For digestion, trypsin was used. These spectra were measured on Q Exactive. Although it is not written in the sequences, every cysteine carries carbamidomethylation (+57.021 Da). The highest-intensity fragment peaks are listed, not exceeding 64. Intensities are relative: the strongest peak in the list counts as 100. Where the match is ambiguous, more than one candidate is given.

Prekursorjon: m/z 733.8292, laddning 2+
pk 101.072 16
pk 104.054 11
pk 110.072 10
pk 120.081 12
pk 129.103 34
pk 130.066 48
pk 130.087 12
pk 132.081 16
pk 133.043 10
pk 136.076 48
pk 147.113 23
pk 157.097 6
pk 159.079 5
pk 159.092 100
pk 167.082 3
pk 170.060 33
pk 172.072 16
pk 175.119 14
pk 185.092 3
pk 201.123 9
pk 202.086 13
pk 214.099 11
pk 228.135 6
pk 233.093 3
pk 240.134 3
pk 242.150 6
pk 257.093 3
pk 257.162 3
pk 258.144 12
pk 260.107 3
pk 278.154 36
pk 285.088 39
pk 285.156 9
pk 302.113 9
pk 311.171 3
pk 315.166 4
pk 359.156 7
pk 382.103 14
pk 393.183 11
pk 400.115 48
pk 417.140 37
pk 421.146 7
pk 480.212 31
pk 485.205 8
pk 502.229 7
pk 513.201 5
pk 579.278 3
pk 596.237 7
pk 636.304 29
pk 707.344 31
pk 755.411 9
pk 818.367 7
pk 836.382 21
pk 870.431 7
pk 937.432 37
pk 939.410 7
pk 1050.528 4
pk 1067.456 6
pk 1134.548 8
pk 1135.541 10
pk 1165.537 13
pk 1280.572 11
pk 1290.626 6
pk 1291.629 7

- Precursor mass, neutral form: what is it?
  In daltons, 1465.644, from (m/z − 1.00728) × 2.

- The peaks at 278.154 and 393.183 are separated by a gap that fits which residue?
  The two peaks differ by 115.029; this matches aspartate (D), residue mass 115.027.

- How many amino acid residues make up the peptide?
  Peptide length = 13 residues.

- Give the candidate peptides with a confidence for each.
  WDDLTEAGVSDMK
P(correct): 99%

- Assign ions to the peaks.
  M immonium 104.054
y1-H2O 129.103
y1-NH3 130.087
y1 147.113
int. GV 157.097
W immonium 159.092
int. AGV 228.135
y2 278.154
b2 302.113
int. AGVS 315.166
int. TEAG 359.156
y3 393.183
b3 417.140
y4 480.212
y5 579.278
y6 636.304
y7 707.344
y8-H2O 818.367
y8 836.382
y9 937.432
y10 1050.528
y11 1165.537
y12 1280.572

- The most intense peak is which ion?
  The ion W immonium gives the peak at m/z 159.092; it corresponds to the immonium ion of tryptophan.

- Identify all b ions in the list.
  b2 and b3.

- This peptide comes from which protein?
  Podocalyxin (Podxl, Q9R0M4), residues 377 to 389.

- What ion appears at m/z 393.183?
  The identity of the m/z 393.183 peak is y3: the last 3 residues (DMK), charge 1+.